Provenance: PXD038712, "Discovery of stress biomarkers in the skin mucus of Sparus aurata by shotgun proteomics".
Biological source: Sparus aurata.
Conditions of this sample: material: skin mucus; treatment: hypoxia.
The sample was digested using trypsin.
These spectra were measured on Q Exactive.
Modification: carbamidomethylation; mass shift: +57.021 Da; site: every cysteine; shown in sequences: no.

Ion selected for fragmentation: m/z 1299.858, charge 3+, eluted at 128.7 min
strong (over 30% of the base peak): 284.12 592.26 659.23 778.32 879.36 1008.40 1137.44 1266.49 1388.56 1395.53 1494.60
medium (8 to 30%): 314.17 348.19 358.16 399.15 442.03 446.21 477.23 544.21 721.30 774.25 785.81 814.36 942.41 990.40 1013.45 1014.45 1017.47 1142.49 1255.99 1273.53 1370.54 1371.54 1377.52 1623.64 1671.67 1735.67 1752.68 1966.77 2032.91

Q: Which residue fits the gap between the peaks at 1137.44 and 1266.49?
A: The gap comes to 129.05. The residue that fits is glutamate (E), residue mass 129.04.

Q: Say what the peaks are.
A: 348.19 = y3 | 477.23 = y4 | 592.26 = y5 | 721.30 = y6 | 778.32 = y7 | 879.36 = y8 | 1008.40 = y9 | 1137.44 = y10 | 1266.49 = y11 | 1395.53 = y12 | 1494.60 = y13 | 1623.64 = y14 | 1752.68 = y15 | 1966.77 = y17 | 814.36 = b7 | 942.41 = b8 | 1013.45 = b9 | 1142.49 = b10 | 1273.53 = b11 | 1388.56 = b12 | 1671.67 = b15 | 990.40 = y9-H2O | 1377.52 = y12-H2O | 1735.67 = y15-NH3 | 1370.54 = b12-H2O | 1371.54 = b12-NH3 | 314.17 = a3 | 284.12 = int DPA | 358.16 = int VEE | 399.15 = int DPAD | 544.21 = int PADME | 659.23 = int PADMED | 1014.45 = b9 13C

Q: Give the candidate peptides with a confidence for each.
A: (+42.01)-ADIDNKDQAEMDPADMEDVEEVEEEETGEDENSK (prob. 0.95)

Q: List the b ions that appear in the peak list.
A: b7, b8, b9, b10, b11, b12 and b15.

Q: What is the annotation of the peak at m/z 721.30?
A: Assignment for m/z 721.30: y6, i.e. the last 6 residues (EDENSK), charge 1+.